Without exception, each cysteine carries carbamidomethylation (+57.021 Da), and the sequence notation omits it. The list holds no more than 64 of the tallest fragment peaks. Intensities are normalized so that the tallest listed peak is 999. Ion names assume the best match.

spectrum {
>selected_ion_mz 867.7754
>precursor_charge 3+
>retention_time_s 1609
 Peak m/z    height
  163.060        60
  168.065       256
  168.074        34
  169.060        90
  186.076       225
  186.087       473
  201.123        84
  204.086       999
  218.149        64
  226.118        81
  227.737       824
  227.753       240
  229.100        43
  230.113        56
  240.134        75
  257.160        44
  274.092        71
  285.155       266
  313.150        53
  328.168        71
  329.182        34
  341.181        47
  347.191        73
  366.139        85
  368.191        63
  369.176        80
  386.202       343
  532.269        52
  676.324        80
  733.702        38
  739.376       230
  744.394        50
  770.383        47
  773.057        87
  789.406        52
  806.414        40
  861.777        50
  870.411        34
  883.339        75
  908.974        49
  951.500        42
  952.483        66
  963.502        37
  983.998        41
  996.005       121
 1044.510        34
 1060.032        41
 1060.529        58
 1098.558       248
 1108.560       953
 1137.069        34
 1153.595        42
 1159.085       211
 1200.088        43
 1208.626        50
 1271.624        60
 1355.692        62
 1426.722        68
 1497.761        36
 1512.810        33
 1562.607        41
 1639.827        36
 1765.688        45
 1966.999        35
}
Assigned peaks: 218.149 -> y2, 347.191 -> y3, 532.269 -> y5, 676.324 -> y7, 789.406 -> y8, 744.394 -> y15^2+, 908.974 -> y18^2+, 952.483 -> y19^2+, 996.005 -> y20^2+, 1060.032 -> y21^2+, 1108.560 -> y22^2+, 1159.085 -> y23^2+, 773.057 -> y23^3+, 1208.626 -> y24^2+, 186.087 -> b2, 285.155 -> b3, 386.202 -> b4, 963.502 -> b19^2+, 201.123 -> y2-NH3, 329.182 -> y3-H2O, 168.074 -> b2-H2O, 169.060 -> b2-NH3, 368.191 -> b4-H2O, 369.176 -> b4-NH3, 257.160 -> a3, 861.777 -> precursor-H2O^3+, 226.118 -> int. PQ, 313.150 -> int. PQS, 1060.529 -> y21^2+ M+1
Peptide: ANVTPQSSSELRPTTTAALGSGQEAK
Confidence: 99%
Modifications: none
Elemental formula: C107H181N33O42
Precursor error: +0.1 ppm
Intensity explained: 46%
Bonds covered: 13 of 25
Observed mass: 2600.304 Da

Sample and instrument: Peptides were generated by digestion with trypsin. Fragmentation was done with HCD.